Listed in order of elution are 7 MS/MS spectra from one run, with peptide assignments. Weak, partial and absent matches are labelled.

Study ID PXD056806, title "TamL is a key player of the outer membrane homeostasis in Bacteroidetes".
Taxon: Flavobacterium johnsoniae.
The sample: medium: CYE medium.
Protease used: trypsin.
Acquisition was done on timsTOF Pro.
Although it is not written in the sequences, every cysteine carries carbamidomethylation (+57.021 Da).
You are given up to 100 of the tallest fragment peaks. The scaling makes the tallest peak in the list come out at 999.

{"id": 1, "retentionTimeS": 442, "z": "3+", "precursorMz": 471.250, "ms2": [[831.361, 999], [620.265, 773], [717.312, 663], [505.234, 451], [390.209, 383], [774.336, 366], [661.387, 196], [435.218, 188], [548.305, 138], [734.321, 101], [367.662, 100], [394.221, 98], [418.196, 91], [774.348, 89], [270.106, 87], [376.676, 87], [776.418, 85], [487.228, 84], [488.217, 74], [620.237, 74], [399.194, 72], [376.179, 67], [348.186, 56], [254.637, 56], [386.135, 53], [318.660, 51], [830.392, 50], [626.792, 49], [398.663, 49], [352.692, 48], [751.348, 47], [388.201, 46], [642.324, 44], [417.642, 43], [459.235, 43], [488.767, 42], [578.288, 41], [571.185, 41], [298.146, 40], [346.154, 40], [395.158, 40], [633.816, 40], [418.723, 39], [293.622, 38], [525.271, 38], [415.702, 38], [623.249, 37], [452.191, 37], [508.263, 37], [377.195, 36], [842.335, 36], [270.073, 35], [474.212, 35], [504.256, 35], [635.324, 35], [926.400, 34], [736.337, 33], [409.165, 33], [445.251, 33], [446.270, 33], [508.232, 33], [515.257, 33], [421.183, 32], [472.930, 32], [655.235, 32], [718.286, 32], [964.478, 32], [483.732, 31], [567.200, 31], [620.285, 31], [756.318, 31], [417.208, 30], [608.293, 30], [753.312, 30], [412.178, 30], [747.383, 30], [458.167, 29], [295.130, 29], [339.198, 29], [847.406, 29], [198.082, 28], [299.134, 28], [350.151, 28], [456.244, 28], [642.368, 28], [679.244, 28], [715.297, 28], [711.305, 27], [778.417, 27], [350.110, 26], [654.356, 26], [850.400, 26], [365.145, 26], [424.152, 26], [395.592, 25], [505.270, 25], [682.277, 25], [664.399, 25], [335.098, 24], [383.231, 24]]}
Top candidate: KQHNQDLINSSK (very strong)
Calculated monoisotopic mass: 1410.7215 Da
Explained intensity: 19%
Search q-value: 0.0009
Measured neutral mass: 1410.728 Da
Termini: one end was not made by the enzyme
What each peak is:
| m/z | ion |
|---|---|
| 254.64 | b4^2 |
| 318.66 | b5^2 |
| 367.66 | b6-17^2 |
| 376.18 | b6^2 |
| 377.20 | b3-17 |
| 394.22 | b3 |
| 417.21 | y4-18 |
| 418.20 | y4-17 |
| 435.22 | y4 |
| 508.26 | b4 |
| 548.31 | y5 |
| 578.29 | y10^2 |
| 633.82 | y11-17^2 |
| 642.32 | y11^2 |
| 661.39 | y6 |
| 734.32 | b6-17 |
| 751.35 | b6 |
| 776.42 | y7 |
| 847.41 | b7-17 |

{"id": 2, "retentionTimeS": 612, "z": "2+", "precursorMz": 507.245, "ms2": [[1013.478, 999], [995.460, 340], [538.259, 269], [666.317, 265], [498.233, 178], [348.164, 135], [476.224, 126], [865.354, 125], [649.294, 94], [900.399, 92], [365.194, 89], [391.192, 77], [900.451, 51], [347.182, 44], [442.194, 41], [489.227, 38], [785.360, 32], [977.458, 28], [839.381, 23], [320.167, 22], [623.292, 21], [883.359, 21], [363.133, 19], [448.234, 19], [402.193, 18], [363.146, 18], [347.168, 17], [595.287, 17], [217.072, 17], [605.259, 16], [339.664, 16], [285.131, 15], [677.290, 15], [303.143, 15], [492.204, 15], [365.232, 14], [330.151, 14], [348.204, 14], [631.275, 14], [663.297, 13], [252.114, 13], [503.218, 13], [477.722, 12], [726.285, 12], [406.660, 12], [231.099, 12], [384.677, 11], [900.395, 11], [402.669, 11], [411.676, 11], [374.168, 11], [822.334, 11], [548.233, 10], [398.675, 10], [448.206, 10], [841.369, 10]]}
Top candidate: LN[-17.0265]HQFTDR (moderate)
Measured neutral mass: 1012.475 Da
What each peak is:
| m/z | ion |
|---|---|
| 303.14 | b5-18^2 |
| 320.17 | a3 |
| 330.15 | b3-18 |
| 348.16 | b3 |
| 374.17 | y3-17 |
| 391.19 | y3 |
| 402.19 | y6^2 |
| 411.68 | b7-17^2 |
| 476.22 | b4 |
| 492.20 | QFTD internal |
| 498.23 | prec-18^2 |
| 538.26 | y4 |
| 623.29 | b5 |
| 649.29 | y5-17 |
| 666.32 | y5 |
| 785.36 | y6-18 |
| 822.33 | b7-17 |
| 883.36 | y7-17 |
| 900.40 | y7 |
| 1013.48 | prec |

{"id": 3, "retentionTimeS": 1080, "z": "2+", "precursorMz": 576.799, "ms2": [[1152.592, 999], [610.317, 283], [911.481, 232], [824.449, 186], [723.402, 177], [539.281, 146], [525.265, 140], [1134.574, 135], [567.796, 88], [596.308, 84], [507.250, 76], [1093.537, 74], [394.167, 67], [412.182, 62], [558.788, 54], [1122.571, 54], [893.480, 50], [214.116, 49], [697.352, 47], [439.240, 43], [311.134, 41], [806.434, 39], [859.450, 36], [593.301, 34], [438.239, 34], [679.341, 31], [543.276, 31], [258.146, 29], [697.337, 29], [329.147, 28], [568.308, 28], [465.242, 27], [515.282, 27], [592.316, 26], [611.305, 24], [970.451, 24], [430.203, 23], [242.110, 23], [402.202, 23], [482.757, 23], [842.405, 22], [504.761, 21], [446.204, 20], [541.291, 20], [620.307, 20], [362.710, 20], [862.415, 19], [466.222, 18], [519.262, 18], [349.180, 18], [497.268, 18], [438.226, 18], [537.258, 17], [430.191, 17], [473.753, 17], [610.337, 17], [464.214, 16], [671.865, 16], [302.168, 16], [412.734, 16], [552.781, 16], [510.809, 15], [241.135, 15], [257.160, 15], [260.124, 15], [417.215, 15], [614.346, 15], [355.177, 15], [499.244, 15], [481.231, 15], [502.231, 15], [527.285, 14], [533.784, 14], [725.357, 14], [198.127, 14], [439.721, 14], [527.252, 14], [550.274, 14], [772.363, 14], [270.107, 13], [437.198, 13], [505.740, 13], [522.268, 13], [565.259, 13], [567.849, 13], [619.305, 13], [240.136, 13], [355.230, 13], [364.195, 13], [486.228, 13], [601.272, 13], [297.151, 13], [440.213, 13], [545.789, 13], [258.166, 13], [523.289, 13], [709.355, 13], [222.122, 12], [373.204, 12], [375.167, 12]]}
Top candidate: ST[-18.0106]ASTIATYQK (weak); else S[-18.0106]TASTIATYQK (very weak); else STAS[-18.0106]TIATYQK (very weak)
Measured neutral mass: 1151.583 Da
What each peak is (best match):
| m/z | ion |
|---|---|
| 214.12 | a3 |
| 242.11 | b3 |
| 257.16 | y2-18 |
| 258.15 | y2-17 |
| 260.12 | AST internal |
| 297.15 | y5-17^2 |
| 302.17 | STI internal |
| 311.13 | b4-18 |
| 329.15 | b4 |
| 412.18 | b5-18 |
| 412.73 | y7^2 |
| 430.19 | b5 |
| 438.24 | y3 |
| 464.21 | ATYQ internal |
| 482.76 | y9-18^2 |
| 515.28 | a6 |
| 525.27 | b6-18 |
| 539.28 | y4 |
| 543.28 | b6 |
| 567.80 | prec-18^2 |
| 592.32 | y5-18 |
| 593.30 | y5-17 |
| 596.31 | b7-18 |
| 610.32 | y5 |
| 697.35 | b8-18 |
| 723.40 | y6 |
| 806.43 | y7-18 |
| 824.45 | y7 |
| 893.48 | y8-18 |
| 911.48 | y8 |
| 1152.59 | prec |

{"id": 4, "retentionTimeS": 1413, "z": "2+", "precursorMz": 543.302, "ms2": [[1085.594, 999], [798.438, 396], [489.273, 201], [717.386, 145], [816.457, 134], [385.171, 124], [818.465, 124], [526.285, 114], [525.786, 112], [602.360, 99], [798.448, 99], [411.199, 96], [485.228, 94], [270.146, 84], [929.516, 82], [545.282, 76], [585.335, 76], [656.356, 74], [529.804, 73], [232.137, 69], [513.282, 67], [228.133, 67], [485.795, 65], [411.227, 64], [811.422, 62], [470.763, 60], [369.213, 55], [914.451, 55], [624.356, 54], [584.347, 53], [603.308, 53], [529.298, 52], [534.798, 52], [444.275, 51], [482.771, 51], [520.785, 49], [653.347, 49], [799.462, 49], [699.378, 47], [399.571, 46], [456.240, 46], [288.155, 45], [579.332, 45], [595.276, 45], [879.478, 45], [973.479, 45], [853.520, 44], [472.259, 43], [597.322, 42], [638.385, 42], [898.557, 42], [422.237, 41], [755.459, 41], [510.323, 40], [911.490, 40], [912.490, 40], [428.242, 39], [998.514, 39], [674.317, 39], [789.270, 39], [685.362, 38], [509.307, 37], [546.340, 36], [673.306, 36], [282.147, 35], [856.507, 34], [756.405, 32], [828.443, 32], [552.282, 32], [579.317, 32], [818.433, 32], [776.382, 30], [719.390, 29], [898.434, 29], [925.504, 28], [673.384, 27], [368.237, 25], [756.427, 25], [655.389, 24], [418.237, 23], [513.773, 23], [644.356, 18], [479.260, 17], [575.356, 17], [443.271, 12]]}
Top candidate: ST[-18.0106]VVDIAKDR (weak); else S[-18.0106]TVVDIAKDR (very weak)
Measured neutral mass: 1084.589 Da
What each peak is (best match):
| m/z | ion |
|---|---|
| 270.15 | b3 |
| 369.21 | b4 |
| 418.24 | y3 |
| 456.24 | b9^2 |
| 472.26 | y4-17 |
| 489.27 | y4 |
| 534.80 | prec-17^2 |
| 579.32 | b6-18 |
| 584.35 | y5-18 |
| 585.34 | y5-17 |
| 597.32 | b6 |
| 602.36 | y5 |
| 699.38 | y6-18 |
| 717.39 | y6 |
| 798.45 | y7-18 |
| 816.46 | y7 |
| 911.49 | b9 |
| 912.49 | b9 iso1 |
| 1085.59 | prec |

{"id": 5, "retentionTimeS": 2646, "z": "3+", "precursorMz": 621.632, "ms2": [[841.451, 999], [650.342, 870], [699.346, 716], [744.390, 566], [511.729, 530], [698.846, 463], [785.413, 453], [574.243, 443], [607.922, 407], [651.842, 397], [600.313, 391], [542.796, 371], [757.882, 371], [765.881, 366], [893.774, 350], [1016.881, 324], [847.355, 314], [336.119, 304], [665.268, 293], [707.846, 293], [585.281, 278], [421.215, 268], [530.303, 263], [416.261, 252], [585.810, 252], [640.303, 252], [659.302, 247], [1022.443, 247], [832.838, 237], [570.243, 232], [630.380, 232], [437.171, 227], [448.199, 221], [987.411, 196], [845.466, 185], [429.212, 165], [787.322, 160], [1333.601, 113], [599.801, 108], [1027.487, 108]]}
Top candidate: GDYLDTNKN[+0.9840]PDVNLGAR (moderate); else GDYLDTN[+0.9840]KNPDVNLGAR (very weak)
Measured neutral mass: 1861.874 Da
What each peak is (best match):
| m/z | ion |
|---|---|
| 336.12 | b3 |
| 416.26 | y4 |
| 511.73 | b9^2 |
| 530.30 | y5 |
| 542.80 | y10^2 |
| 599.80 | y11^2 |
| 650.34 | y12^2 |
| 665.27 | b6 |
| 698.85 | y13-18^2 |
| 699.35 | y13-17^2 |
| 707.85 | y13^2 |
| 744.39 | y7 |
| 841.45 | y8 |
| 1022.44 | b9 |
| 1333.60 | b12 |

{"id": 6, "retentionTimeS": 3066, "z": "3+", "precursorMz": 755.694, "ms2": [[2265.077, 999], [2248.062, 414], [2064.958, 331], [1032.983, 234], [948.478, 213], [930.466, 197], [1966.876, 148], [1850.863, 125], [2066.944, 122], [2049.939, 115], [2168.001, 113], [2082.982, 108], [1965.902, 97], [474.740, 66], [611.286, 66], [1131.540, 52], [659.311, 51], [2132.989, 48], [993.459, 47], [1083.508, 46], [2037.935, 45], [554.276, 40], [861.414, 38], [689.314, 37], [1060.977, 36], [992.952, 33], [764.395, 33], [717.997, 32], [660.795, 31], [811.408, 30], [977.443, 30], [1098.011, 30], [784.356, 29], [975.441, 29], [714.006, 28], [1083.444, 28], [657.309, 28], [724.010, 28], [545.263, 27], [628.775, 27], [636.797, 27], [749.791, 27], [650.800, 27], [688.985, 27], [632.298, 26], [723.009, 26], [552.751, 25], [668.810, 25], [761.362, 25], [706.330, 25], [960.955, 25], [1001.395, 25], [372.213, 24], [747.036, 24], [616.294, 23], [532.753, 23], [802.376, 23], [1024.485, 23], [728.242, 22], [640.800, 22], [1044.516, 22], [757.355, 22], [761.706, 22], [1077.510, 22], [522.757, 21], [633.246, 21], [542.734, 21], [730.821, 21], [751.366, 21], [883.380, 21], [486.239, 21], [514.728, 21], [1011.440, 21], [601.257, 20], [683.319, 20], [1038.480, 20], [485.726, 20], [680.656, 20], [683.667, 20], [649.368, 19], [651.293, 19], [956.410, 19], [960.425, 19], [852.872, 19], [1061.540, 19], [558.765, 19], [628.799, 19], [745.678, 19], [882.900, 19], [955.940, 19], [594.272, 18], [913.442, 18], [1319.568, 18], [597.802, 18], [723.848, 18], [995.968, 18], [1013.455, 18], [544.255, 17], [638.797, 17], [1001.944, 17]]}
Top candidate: no confident match
Measured neutral mass: 2264.060 Da

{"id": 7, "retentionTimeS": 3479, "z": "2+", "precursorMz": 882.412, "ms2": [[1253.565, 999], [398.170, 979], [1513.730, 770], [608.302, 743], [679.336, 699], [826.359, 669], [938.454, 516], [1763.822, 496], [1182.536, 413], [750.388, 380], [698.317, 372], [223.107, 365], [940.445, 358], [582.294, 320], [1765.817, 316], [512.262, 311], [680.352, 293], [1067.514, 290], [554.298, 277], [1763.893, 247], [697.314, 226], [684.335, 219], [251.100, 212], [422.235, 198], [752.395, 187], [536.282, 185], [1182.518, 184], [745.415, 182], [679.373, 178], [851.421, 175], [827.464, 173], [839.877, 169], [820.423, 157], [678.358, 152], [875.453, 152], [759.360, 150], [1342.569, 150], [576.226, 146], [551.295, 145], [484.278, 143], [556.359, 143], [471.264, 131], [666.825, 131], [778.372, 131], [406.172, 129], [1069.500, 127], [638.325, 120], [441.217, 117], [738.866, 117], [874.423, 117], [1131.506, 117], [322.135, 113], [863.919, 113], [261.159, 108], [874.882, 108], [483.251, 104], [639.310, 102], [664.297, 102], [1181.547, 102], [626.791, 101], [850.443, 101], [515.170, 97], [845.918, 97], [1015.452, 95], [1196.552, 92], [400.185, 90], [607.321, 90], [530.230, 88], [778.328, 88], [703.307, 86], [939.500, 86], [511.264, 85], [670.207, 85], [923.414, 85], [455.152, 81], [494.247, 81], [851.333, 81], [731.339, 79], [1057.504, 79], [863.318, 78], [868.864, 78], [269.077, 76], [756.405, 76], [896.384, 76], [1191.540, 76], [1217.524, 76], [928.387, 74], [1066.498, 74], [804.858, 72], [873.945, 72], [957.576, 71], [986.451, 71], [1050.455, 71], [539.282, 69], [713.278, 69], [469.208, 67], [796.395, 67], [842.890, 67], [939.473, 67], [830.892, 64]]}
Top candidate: SYFIADESTAAGQ[+0.9840]QFK (strong)
Calculated monoisotopic mass: 1762.8050 Da
Explained intensity: 46%
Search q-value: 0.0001
Measured neutral mass: 1762.809 Da
What each peak is:
| m/z | ion |
|---|---|
| 223.11 | a2 |
| 251.10 | b2 |
| 261.16 | FI internal |
| 398.17 | b3 |
| 422.24 | y3 |
| 511.26 | b4 |
| 554.30 | a5 |
| 582.29 | b5 |
| 608.30 | y5 |
| 679.34 | y6 |
| 697.31 | b6 |
| 750.39 | y7 |
| 826.36 | b7 |
| 851.42 | y8 |
| 938.45 | y9 |
| 1050.46 | y10-17 |
| 1067.51 | y10 |
| 1182.54 | y11 |
| 1253.57 | y12 |
| 1342.57 | b13 |
| 1513.73 | y14 |